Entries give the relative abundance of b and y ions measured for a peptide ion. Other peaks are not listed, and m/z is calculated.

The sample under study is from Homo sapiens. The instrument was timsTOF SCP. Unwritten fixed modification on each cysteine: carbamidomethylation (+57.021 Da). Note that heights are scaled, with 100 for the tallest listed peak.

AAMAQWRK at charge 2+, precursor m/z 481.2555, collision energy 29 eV
(274.122,97) "b3"
(303.214,90) "y2"
(345.159,55) "b4"
(489.293,100) "y3"
(617.352,95) "y4"
(688.389,90) "y5"
(819.429,61) "y6"
(890.466,63) "y7"

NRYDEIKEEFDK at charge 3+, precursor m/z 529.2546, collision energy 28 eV
(262.140,49) "y2"
(398.198,89) "y6 2+"
(409.208,46) "y3"
(454.740,100) "y7 2+"
(519.261,77) "y8 2+"
(538.251,44) "y4"
(549.242,67) "b4"
(589.278,64) "b9 2+"
(662.812,25) "b10 2+"
(667.293,47) "y5"
(678.284,82) "b5"
(720.326,62) "b11 2+"
(736.357,26) "y11 2+"
(791.368,43) "b6"
(795.388,35) "y6"
(919.463,13) "b7"
(1048.506,49) "b8"

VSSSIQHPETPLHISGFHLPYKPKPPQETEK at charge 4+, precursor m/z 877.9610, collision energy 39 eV
(361.172,88) "b4"
(602.314,64) "b6"
(707.360,100) "b13 2+"
(721.388,79) "y12 2+"
(739.373,82) "b7"
(763.902,75) "b14 2+"
(807.418,64) "b15 2+"
(846.459,66) "y14 2+"
(956.505,16) "y8"
(992.020,72) "y17 2+"